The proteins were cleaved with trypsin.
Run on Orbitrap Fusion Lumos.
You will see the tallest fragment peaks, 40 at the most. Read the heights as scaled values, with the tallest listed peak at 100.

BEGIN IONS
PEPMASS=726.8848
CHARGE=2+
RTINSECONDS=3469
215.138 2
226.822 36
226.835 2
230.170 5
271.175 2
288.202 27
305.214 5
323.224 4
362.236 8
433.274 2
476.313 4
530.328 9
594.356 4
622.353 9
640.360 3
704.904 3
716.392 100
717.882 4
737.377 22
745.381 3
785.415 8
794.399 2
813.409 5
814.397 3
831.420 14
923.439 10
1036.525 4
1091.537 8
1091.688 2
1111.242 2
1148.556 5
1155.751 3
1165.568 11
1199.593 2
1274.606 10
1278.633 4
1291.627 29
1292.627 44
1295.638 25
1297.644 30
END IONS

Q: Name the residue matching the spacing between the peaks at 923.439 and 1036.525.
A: Observed 113.086, residue mass 113.084, matched to leucine or isoleucine (L/I).

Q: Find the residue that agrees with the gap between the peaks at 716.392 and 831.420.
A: Gap 115.028: asparagine (N) with deamidation, residue mass 115.027.

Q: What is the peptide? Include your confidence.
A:
1) (tmtpro)-GPYN(deam)GELELR (0.99)

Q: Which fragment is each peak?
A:
271.175  y2-NH3
288.202  y2
305.214  cleaved tag
362.236  b1
530.328  y4
594.356  a3
622.353  b3
716.392  y6
717.882  precursor-H2O²⁺
737.377  b4
794.399  b5
813.409  y7-H2O
814.397  y7-NH3
831.420  y7
923.439  b6
1036.525  b7
1091.537  y9
1165.568  b8

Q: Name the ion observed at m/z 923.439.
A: m/z 923.439 is due to b6, that is, the first 6 residues (GPYNGE), charge 1+.

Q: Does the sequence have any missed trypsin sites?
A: No missed sites.

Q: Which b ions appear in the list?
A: b1, b3, b4, b5, b6, b7 and b8.